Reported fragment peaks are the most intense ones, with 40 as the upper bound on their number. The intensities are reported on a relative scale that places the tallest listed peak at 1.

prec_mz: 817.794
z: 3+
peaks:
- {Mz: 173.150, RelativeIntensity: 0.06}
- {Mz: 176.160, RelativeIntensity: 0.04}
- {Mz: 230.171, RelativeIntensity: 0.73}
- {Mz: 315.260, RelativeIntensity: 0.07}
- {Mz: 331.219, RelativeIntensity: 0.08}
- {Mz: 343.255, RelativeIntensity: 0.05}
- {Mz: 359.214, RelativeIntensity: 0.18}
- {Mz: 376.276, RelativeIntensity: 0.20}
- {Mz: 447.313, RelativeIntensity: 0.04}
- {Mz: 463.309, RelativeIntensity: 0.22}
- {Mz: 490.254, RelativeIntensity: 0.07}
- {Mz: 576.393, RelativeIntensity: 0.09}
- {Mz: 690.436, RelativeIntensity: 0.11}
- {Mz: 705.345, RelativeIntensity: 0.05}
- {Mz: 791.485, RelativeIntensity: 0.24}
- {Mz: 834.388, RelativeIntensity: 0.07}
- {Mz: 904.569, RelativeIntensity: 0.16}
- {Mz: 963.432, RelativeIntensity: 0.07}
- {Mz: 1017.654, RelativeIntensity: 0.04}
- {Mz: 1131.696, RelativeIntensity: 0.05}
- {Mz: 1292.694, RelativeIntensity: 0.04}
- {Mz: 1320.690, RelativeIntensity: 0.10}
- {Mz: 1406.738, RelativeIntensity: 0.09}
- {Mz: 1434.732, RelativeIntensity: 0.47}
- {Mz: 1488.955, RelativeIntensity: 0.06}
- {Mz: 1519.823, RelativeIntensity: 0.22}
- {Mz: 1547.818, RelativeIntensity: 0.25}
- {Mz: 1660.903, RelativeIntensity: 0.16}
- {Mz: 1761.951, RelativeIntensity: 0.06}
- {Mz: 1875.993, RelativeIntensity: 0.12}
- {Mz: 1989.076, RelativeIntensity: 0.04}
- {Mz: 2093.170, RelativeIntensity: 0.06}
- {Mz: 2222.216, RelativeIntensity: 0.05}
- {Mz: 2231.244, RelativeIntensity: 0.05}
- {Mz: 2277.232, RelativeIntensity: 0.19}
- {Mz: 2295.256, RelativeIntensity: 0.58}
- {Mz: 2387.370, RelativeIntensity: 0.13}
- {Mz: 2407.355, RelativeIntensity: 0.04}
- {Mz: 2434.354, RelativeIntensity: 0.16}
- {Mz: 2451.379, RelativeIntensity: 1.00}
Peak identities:
376.276	y1+
463.309	y2+
576.393	y3+
690.436	y4+
791.485	y5+
904.569	y6+
1017.654	y7+
1131.696	y8+
1488.955	y9+
2093.170	y14+
359.214	b1+
490.254	b2+
705.345	b4+
834.388	b5+
963.432	b6+
1320.690	b7+
1434.732	b8+
1547.818	b9+
1660.903	b10+
1761.951	b11+
1875.993	b12+
1989.076	b13+
331.219	a1+
1292.694	a7+
1406.738	a8+
1519.823	a9+
2451.379	prec+
230.171	intact tag
Leading candidate: (tmt)-EMTNEEK(tmt)NIITNLSK(tmt)
ID confidence: 0.99
Modifications: a TMT 6/10/11-plex tag on the N-terminus, a TMT 6/10/11-plex tag on K7 and a TMT 6/10/11-plex tag on K15; Theoretical neutral mass: 2450.3659 Da; Intensity explained: 78%; Source protein: DNA topoisomerase 1 (TOP1, P11387); Protein positions: 285-299; Species: Homo sapiens; Order not fixed by the main ion series: T3-N4

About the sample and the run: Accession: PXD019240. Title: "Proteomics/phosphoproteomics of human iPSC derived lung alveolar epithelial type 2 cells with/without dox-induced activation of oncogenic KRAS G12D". Organism of origin: Homo sapiens. The sample: strain: iPSC line with NKX2-1 GFP and SFTPC tdTomato reporters; material: iPSC-derived alveolar epithelial type 2 cells; genotype: doxycycline-inducible KRAS G12D in AAVS1; extract: whole proteome; tmt mix: doxycycline vs vehicle. The digest was prepared with trypsin. These spectra were measured on Q Exactive HF-X. Note that fragments of known charge are reported as if singly charged.